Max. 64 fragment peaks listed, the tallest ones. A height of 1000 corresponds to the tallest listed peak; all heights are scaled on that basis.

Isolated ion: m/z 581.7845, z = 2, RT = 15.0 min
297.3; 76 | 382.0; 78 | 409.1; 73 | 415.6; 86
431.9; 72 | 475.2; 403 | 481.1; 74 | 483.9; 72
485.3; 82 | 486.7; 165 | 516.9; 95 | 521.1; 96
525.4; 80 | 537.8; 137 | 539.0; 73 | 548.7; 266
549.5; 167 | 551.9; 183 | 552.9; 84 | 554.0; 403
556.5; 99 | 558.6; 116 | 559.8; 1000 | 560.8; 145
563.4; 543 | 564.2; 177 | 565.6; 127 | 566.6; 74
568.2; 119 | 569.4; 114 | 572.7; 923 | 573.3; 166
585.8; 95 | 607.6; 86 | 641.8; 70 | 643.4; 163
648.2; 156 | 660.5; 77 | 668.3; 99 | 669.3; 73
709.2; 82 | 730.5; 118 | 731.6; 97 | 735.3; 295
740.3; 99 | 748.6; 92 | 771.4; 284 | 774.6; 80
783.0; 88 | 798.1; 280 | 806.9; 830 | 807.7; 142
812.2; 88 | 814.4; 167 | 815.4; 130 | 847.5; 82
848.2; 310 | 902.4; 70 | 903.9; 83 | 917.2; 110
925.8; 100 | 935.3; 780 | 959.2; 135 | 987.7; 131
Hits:
#1 INSLSEEADGK | 98%
Elemental formula: C47H79N13O21 | Error: +2.7 ppm | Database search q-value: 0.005 | Observed mass: 1161.554 Da | Residues whose order the peaks leave open: E6-D9, G10-K11
Peak identities: b3-H2O at 297.3 | y10²⁺ at 525.4 | parent-H2O²⁺ at 572.7 | y6 at 648.2 | y7 at 735.3 | y8 at 848.2 | y9-H2O at 917.2 | y9 at 935.3 | b9 at 959.2

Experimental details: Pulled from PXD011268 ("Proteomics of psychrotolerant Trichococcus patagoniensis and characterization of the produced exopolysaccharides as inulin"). The sample derives from Trichococcus patagoniensis. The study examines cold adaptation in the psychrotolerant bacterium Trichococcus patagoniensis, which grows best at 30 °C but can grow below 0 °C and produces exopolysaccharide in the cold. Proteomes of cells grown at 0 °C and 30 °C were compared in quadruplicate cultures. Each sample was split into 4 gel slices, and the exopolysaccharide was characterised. Conditions of this sample: strain: DSM 18806T; material: cells; treatment: growth at 30 °C; extract: French press lysate, in-gel tryptic digest; fraction: gel slice b. Proteins were cut into peptides with trypsin. Acquired on LTQ Orbitrap with CID. MS2 resolution: low (0.5 m/z tolerance).